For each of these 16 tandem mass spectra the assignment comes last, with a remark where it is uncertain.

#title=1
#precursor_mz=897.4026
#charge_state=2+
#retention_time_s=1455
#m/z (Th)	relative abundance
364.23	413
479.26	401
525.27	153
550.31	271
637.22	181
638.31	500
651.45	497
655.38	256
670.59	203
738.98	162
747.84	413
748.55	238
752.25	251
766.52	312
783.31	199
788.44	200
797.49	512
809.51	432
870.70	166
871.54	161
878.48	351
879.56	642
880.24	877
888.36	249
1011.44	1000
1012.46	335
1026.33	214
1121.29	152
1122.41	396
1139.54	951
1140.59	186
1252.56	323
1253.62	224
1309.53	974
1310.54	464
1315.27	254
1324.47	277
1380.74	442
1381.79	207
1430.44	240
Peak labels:
y3 364.23
y4 479.26
y5 550.31
y6 651.45
y7 752.25
y8 809.51
y10 1011.44
y11 1139.54
y12 1252.56
y13 1309.53
y14 1380.74
y15++ 747.84
y16++ 797.49
b7 655.38
b8 783.31
y15-H2O++ 738.98
y16-H2O++ 788.44
b6-NH3 525.27
b7-NH3 638.31
b8-NH3 766.52
precursor-H2O++ 888.36
y10 isotope 1012.46
y11 isotope 1140.59
y12 isotope 1253.62
y13 isotope 1310.54
y14 isotope 1381.79
Putative IDs:
1. GE(me)VNAGLQDSGTTADGC(cam)K [fairly confident, 85%]
Cleavages seen: 13 of 17 | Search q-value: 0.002 | From protein: Necrosis-and ethylene-inducing protein 1 (BN1723_009931, A0A0G4KUY6)

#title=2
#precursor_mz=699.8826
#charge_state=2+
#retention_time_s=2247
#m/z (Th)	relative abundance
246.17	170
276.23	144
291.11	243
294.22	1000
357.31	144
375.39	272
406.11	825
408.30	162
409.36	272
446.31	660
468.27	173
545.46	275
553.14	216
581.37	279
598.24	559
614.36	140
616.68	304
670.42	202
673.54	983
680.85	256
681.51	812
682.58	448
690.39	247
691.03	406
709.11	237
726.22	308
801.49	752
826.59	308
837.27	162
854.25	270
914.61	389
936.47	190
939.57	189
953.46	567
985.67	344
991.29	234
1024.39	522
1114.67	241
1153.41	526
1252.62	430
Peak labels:
y2 246.17
y3 375.39
y4 446.31
y5 545.46
y6 616.68
y7 673.54
y8 801.49
y9 914.61
y10 985.67
y11 1114.67
y12++ 614.36
b6 598.24
b7 726.22
b9 854.25
b10 953.46
b11 1024.39
b12 1153.41
b13 1252.62
y3-H2O 357.31
b5-NH3 468.27
b6-NH3 581.37
b10-NH3 936.47
precursor-H2O++ 691.03
Putative IDs:
1. GNIQ(deam)AIQGAVAEVK [fairly confident, 95%]
Cleavages seen: 12 of 13 | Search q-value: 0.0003

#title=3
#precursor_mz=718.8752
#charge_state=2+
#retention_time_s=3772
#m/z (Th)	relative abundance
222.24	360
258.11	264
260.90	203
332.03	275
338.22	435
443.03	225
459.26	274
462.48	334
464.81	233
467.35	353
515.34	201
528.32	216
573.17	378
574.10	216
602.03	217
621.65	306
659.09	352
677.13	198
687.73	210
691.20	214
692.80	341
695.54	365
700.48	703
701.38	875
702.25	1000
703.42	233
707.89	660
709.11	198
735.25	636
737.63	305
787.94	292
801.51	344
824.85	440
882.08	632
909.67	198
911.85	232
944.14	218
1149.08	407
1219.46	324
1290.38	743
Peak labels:
y5 459.26
y7 702.25
y8 801.51
b6 735.25
b11 1219.46
b12 1290.38
y7 isotope 703.42
Putative IDs:
1. ILDFFVQN(deam)GLAAQ [tentative, 60%]
2. ILDFFVQ(deam)NGLAAQ [tentative, 40%]

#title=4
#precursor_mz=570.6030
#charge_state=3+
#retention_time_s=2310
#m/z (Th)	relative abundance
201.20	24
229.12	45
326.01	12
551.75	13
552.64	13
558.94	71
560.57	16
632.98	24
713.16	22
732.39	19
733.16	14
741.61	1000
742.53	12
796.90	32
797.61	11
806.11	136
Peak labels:
y11++ 632.98
y12++ 713.16
y13++ 741.61
y14++ 806.11
a2 201.20
Putative IDs:
1. VEGC(cam)NN(deam)IHFSGFTVK [tentative, 50%]
2. VEGC(cam)N(deam)NIHFSGFTVK [doubtful, 35%]

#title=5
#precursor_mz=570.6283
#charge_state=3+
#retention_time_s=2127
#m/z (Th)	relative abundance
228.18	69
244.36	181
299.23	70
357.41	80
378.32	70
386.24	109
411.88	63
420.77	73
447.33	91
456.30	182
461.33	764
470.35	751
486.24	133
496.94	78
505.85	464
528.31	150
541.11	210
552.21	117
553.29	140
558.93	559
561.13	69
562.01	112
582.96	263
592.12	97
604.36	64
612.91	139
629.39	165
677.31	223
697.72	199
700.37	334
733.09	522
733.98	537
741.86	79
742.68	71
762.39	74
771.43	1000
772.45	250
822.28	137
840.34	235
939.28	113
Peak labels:
y3 357.41
y4 486.24
y5 629.39
y6 700.37
y7 771.43
y7++ 386.24
y11++ 592.12
y15++ 741.86
b2 228.18
b3 299.23
b6 528.31
b9 840.34
b9++ 420.77
b10++ 470.35
b11++ 505.85
b12++ 541.11
b13++ 612.91
b14++ 677.31
b15++ 733.98
y11-H2O++ 582.96
b9-H2O++ 411.88
b10-H2O++ 461.33
b11-H2O++ 496.94
y7 isotope 772.45
Putative IDs:
1. LNAGGDPNTVAAE(me)ELPK [fairly confident, 85%]
2. LNAGGDPNTVAAEE(me)LPK [doubtful, 5%]
Cleavages seen: 10 of 16 | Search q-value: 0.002

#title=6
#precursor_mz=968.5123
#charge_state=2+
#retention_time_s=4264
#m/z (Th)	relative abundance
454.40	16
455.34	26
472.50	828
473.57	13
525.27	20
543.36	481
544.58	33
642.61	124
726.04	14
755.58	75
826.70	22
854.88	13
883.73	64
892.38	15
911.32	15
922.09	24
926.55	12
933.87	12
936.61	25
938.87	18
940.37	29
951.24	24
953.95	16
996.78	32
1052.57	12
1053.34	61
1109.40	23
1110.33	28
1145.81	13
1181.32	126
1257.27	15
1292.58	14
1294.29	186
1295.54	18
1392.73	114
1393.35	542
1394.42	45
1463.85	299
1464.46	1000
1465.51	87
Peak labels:
y4 472.50
y5 543.36
y6 642.61
y7 755.58
y8 826.70
y9 883.73
y10 996.78
b8 940.37
b9 1053.34
b10 1110.33
b11 1181.32
b12 1294.29
b13 1393.35
b14 1464.46
y4-NH3 455.34
y5-H2O 525.27
y4 isotope 473.57
b13 isotope 1394.42
b14 isotope 1465.51
Putative IDs:
1. (fo)-DGYQYATILGALVAPLSR [fairly confident, 90%]
Cleavages seen: 7 of 17 | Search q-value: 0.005

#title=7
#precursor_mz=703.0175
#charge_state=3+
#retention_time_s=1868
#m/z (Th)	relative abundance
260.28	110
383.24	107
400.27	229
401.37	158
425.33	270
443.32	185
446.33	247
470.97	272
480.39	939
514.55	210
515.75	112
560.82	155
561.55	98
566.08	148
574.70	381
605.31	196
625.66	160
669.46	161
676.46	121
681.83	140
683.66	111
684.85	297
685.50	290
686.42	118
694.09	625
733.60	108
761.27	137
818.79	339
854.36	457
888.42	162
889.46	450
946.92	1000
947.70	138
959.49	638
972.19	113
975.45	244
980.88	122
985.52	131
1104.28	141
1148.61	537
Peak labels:
y2 260.28
y8 959.49
y8++ 480.39
y11++ 683.66
y13++ 761.27
y14++ 818.79
y15++ 854.36
y16++ 889.46
y17++ 946.92
y18+++ 669.46
b4 400.27
b7 685.50
b10 985.52
b11 1148.61
b11++ 574.70
b18++ 980.88
b4-NH3 383.24
b18-H2O++ 972.19
a5 443.32
b7 isotope 686.42
Putative IDs:
1. TLNAADVGDKYPQ(deam)TPM(ox)QIK [leaning, 70%]
2. TLNAADVGDKYPQTPM(ox)Q(deam)IK [doubtful, 20%]
From protein: Crh-like protein (HYQ45_010289, A0A8I3APJ3)

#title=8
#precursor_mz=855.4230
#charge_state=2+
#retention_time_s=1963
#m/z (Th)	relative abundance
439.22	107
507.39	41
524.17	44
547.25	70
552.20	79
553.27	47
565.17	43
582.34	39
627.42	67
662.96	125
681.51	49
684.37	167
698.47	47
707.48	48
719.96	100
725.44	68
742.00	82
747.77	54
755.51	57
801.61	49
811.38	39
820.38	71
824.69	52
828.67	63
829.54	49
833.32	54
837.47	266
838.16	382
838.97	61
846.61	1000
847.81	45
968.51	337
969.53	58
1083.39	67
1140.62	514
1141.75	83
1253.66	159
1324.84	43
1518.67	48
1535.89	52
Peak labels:
y4 547.25
y5 684.37
y8 968.51
y9 1083.39
y10 1140.62
y11 1253.66
y12 1324.84
y12++ 662.96
y13++ 719.96
y14++ 755.51
b15 1535.89
b5-H2O 439.22
b6-H2O 552.20
b8-NH3 725.44
b15-NH3 1518.67
y7-H2O or b9-H2O 837.47
precursor-H2O++ 846.61
y8 isotope 969.53
y10 isotope 1141.75
Putative IDs:
1. Q(deam)AANAIGDIGNHC(cam)IVR [tentative, 50%]
2. QAAN(deam)AIGDIGNHC(cam)IVR [tentative, 40%]
From protein: Carboxylic ester hydrolase (BN1708_010255, A0A0G4KPQ8)

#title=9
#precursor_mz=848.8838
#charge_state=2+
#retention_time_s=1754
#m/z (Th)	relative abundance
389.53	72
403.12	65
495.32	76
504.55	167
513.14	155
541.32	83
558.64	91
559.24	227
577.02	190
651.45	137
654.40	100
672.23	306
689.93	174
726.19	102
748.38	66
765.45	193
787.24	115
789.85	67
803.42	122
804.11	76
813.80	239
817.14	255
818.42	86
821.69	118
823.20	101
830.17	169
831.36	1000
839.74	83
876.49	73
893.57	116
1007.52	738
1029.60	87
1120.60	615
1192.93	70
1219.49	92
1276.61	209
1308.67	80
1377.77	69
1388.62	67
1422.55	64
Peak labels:
y3 389.53
y5 651.45
y6 765.45
y7 893.57
y8 1007.52
y9 1120.60
y10 1219.49
y11 1276.61
y12 1377.77
b12 1308.67
b13 1422.55
y6-NH3 748.38
y7-NH3 876.49
y8-H2O++ 495.32
b4-H2O 403.12
b6-H2O 559.24
b7-H2O 672.23
b8-NH3 787.24
b10-NH3 1029.60
y8++ or y4 504.55
precursor-H2O++ 839.74
Putative IDs:
1. N(deam)GM(ox)TGVINQNFDNQK [confident, 98%]
Cleavages seen: 10 of 14 | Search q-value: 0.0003

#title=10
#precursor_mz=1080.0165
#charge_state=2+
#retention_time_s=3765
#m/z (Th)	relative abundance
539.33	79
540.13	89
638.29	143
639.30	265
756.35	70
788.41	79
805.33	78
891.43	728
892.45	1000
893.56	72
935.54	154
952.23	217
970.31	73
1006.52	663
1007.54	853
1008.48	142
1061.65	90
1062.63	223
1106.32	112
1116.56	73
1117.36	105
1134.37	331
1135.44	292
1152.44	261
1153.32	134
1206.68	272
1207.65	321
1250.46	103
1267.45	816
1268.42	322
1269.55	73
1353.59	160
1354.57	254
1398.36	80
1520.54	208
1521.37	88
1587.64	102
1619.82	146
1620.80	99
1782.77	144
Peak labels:
y4 540.13
y5 639.30
y8 892.45
y9 1007.54
y10 1106.32
y11 1207.65
y12 1354.57
b7 805.33
b8 952.23
b10 1152.44
b11 1267.45
b14 1520.54
b15 1619.82
b16 1782.77
b7-NH3 788.41
b8-NH3 935.54
b10-H2O 1134.37
b11-NH3 1250.46
y8 isotope 893.56
y9 isotope 1008.48
b10 isotope 1153.32
b11 isotope 1268.42
b14 isotope 1521.37
b15 isotope 1620.80
Putative IDs:
1. LDDLNSFFTVDPGVVYN(deam)DK [tentative, 45%]
2. LDDLNSFFTVDPGVVYNDK at M+1 [doubtful, 35%]

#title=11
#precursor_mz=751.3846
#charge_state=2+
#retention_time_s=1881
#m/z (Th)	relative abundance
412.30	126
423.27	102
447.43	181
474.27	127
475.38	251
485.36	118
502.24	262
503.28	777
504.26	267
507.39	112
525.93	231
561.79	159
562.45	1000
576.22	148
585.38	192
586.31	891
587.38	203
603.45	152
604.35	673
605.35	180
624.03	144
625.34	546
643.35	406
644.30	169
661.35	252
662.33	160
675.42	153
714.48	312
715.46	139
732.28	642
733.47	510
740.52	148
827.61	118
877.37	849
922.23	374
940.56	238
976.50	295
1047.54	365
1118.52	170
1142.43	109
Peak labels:
y4 447.43
y5 562.45
y6 675.42
y8 877.37
y9 976.50
y10 1047.54
y11 1118.52
y12++ 624.03
b7 625.34
b8 740.52
b9 827.61
b10 940.56
b12 1142.43
Putative IDs:
1. AAIQAAVDSIN(deam)SGQR [fairly confident, 85%]
2. AAIQAAVDSINSGQ(deam)R [doubtful, 10%]
Cleavages seen: 10 of 14 | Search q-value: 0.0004 | From protein: Right handed beta helix domain-containing protein (HYQ45_008337, A0A8I2ZLP5)

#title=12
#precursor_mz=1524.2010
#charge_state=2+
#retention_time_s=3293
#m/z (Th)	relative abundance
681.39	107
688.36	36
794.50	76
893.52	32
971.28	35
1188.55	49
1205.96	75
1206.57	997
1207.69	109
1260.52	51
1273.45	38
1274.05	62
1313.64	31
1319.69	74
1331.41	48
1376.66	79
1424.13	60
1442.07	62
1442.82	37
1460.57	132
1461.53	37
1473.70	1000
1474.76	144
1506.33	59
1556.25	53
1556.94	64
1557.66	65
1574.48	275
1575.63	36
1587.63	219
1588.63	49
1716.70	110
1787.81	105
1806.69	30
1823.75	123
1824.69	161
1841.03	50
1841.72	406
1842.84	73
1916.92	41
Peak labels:
y6 681.39
y8 893.52
y11 1206.57
y12 1319.69
y13 1376.66
y14 1473.70
y15 1587.63
y16 1716.70
y17 1787.81
y18 1916.92
y27++ 1424.13
b7 688.36
b10 971.28
b12 1260.52
b14 1460.57
b15 1574.48
b18 1841.72
y11-H2O 1188.55
b13-H2O 1313.64
b15-NH3 1557.66
b18-H2O 1823.75
b18-NH3 1824.69
y11 isotope 1207.69
b14 isotope 1461.53
y14 isotope 1474.76
b15 isotope 1575.63
y15 isotope 1588.63
b18 isotope 1842.84
Putative IDs:
1. LSGEDADGLLC(cam)EAQ(deam)NPGLPSEVITC(cam)GESK [fairly confident, 90%]
2. LSGEDADGLLC(cam)EAQN(deam)PGLPSEVITC(cam)GESK [doubtful, 5%]
Cleavages seen: 13 of 28 | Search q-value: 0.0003 | From protein: Effector protein PevD1 like (HYQ45_011649, A0A8I2ZDY5)

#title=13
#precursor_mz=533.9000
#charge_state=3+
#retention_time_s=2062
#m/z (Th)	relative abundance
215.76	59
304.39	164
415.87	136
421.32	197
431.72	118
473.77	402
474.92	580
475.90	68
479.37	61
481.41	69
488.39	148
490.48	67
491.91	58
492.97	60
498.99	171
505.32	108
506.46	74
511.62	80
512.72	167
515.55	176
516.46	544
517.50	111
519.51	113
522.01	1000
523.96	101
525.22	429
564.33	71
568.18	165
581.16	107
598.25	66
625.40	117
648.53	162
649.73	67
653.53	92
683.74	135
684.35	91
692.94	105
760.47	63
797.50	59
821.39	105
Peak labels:
y4 568.18
y5 625.40
y10++ 564.33
y12++ 692.94
b9++ 488.39
b10++ 516.46
y11-H2O++ 648.53
b9-H2O++ 479.37
y3 or y7++ 421.32
Putative IDs:
1. NTAWNN(deam)GDTGFVM(ox)R [tentative, 45%]
2. NTAWN(deam)NGDTGFVM(ox)R [doubtful, 10%]

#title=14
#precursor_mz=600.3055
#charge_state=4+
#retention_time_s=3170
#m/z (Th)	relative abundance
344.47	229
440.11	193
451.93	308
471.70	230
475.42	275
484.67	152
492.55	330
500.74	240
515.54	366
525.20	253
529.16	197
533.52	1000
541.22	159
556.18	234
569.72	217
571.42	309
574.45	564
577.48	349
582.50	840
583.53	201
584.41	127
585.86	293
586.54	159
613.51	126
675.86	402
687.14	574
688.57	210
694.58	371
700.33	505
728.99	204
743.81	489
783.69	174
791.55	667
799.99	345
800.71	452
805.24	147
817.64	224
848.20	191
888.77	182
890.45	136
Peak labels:
y6 574.45
y7++ 344.47
y8 800.71
y14++ 700.33
b6 582.50
b10++ 500.74
b16++ 799.99
y8-NH3 783.69
b6 isotope 583.53
Putative IDs:
1. GGHNTDGFDVGN(deam)AQNILISGAIVK [tentative, 40%]
2. GGHNTDGFDVGNAQ(deam)NILISGAIVK [doubtful, 20%]
3. GGHNTDGFDVGNAQN(deam)ILISGAIVK [doubtful, 15%]
4. GGHN(deam)TDGFDVGNAQNILISGAIVK [doubtful, 10%]

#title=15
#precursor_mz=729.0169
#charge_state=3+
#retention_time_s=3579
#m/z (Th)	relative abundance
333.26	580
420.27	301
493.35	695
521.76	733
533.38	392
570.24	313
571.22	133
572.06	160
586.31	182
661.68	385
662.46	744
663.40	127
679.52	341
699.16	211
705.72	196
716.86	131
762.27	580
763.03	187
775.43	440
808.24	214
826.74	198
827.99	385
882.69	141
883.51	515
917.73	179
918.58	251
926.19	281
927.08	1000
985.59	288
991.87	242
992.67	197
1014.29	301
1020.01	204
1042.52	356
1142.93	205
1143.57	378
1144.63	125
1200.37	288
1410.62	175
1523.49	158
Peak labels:
y3 333.26
y4 420.27
y5 533.38
y6 662.46
y7 775.43
y9 985.59
y9++ 493.35
y10++ 521.76
y11++ 586.31
y12++ 679.52
y14++ 808.24
y16++ 918.58
y17++ 991.87
b5 570.24
b6 699.16
b8 1014.29
b9 1143.57
b9++ 572.06
b10 1200.37
b12 1410.62
b12++ 705.72
b13 1523.49
b13++ 762.27
b14++ 826.74
b15++ 883.51
b16++ 927.08
b18++ 1020.01
y10 or y18++ 1042.52
b5 isotope 571.22
y6 isotope 663.40
b9 isotope 1144.63
Putative IDs:
1. TTFGYEEWEGPLIQ(deam)ISGEK [confident, 98%]
Cleavages seen: 14 of 18 | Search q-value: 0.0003

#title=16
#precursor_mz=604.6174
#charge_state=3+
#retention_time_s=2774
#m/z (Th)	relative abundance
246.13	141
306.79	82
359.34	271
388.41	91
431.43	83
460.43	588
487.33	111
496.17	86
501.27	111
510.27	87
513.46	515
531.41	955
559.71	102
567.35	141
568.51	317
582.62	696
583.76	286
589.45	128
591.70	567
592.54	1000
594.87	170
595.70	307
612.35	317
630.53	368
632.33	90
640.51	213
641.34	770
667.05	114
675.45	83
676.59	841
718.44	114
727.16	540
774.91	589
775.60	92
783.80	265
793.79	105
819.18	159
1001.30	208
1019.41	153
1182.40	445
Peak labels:
y2 246.13
y3 359.34
y4 460.43
y5 531.41
y6 630.53
b7++ 431.43
b9 1019.41
b9++ 510.27
b10 1182.40
b10++ 591.70
b11++ 641.34
b12++ 676.59
b13++ 727.16
y11-H2O++ 640.51
b9-H2O++ 501.27
b11-H2O++ 632.33
b13-H2O++ 718.44
b14-H2O++ 774.91
a5 487.33
Putative IDs:
1. LN(deam)GNDWC(cam)GTYVATIAR [leaning, 75%]
2. LNGN(deam)DWC(cam)GTYVATIAR [doubtful, 10%]

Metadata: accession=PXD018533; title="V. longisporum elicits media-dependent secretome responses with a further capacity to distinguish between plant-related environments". Species of origin: Verticillium longisporum. The study compares the secreted proteins (exoproteome) of the vascular plant pathogen Verticillium longisporum grown in different media, including non-plant media, pectin-rich simulated xylem medium and xylem sap extracted from Brassica napus. Pre-grown mycelium was shifted into each medium for four days, and supernatant proteins were analysed by gel-based label-free LC-MS/MS. Sample details: strain: Vl43; material: culture supernatant (exoproteome); medium: simulated xylem medium; time: 4 days in test medium after 4 days pre-culture. Protein cleavage by trypsin. MS/MS on LTQ Orbitrap Velos, fragmentation by CID. Fragment masses are of low resolution, good to about 0.5 m/z.